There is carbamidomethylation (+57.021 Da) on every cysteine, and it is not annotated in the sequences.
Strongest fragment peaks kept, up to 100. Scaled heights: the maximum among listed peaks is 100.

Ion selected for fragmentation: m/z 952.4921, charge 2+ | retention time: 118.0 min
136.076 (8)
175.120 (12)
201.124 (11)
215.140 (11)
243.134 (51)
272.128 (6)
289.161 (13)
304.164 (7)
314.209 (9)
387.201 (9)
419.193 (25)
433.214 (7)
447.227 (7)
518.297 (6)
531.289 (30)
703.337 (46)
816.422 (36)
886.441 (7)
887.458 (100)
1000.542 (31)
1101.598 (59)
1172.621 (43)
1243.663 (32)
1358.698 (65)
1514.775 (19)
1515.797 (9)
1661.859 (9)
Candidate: IEFGVDAATIALGDLEGGR, probability 99%
Modifications: none | Elemental formula: C83H134N22O29 | Precursor mass error: +0.5 ppm | Matched intensity: 90% | Bonds covered: 14 of 18 | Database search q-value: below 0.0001 | Source protein: Uncharacterized protein (Pden_2949, A1B689) | Neutral mass: 1902.970 Da
Labelled peaks: {"y(9)": 887.458, "y(14)": 1358.698, "y(11)": 1101.598, "b(2)": 243.134, "y(7)": 703.337, "y(12)": 1172.621, "y(8)": 816.422, "y(13)": 1243.663, "y(10)": 1000.542, "y(5)": 531.289, "int(FGVD)": 419.193, "y(16)": 1514.775, "y(3)": 289.161, "y(1)": 175.120, "a(2)": 215.140, "y(17)": 1661.859, "b(4)": 447.227, "b(9)-H2O": 886.441, "int(FGV)": 304.164}

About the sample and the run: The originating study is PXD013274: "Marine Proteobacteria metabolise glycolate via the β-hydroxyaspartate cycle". This one is from Paracoccus denitrificans PD1222. Sample details: strain: PD1222; material: cells; time: mid-exponential phase; extract: SDS lysate, tryptic peptides (SP3). Protease: trypsin. The experiment used Q Exactive as its mass spectrometer.